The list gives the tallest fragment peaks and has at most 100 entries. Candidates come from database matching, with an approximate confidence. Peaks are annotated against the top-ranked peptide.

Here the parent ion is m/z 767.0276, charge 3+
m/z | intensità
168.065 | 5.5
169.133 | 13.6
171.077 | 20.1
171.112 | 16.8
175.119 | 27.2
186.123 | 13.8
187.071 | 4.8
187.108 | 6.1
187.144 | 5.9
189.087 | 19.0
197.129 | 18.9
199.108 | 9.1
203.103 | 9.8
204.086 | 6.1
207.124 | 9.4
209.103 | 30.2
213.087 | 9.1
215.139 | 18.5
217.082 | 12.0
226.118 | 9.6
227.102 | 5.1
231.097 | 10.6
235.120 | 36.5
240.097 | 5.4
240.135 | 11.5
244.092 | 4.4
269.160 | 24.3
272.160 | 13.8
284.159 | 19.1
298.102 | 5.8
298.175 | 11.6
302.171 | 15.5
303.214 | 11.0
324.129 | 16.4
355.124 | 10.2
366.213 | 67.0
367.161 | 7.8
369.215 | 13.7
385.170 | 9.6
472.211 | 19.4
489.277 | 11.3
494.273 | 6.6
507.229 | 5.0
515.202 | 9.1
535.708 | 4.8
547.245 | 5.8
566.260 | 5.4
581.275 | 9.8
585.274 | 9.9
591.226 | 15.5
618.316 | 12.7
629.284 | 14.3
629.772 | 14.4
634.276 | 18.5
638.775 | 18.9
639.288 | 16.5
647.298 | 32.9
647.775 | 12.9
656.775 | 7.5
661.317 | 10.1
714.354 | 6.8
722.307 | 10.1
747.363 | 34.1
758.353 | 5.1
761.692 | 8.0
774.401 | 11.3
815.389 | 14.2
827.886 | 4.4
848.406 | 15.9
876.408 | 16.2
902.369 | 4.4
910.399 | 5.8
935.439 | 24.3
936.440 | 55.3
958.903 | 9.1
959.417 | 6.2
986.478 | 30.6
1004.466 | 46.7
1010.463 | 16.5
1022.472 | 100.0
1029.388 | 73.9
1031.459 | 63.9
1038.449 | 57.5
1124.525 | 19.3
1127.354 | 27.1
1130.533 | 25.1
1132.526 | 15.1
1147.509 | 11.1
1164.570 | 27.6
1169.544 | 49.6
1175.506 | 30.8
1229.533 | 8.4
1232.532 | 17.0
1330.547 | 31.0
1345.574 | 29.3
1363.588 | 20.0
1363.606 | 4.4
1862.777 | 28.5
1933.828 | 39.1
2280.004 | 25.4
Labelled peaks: 175.119 y1; 226.118 b2-NH3; 303.214 y2; 385.170 internal PATD; 489.277 y4; 507.229 b10-H2O²⁺; 585.274 y10²⁺; 618.316 y5; 629.284 b6-H2O; 647.298 b6; 747.363 y6; 815.389 b8; 848.406 y7; 935.439 y8; 1004.466 y9-H2O; 1022.472 y9; 1031.459 b10; 1130.533 b11; 1169.544 y10
Peptide: K[Carbamidomethyl]GSSETPATDVFSSTEEGEKR - 45%; [Carbamidomethyl]-KGSSETPATDVFSSTEEGEKR - 30%
The peaks do not settle the modification site.
Observed mass: 2298.061 Da

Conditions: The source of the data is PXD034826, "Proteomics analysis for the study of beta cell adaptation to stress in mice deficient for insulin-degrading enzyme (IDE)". Derived from Mus musculus. Sample conditions: strain: NOD; material: pancreatic islets. Digestion: trypsin. Recorded on timsTOF. Note that fragments of known charge are reported as if singly charged.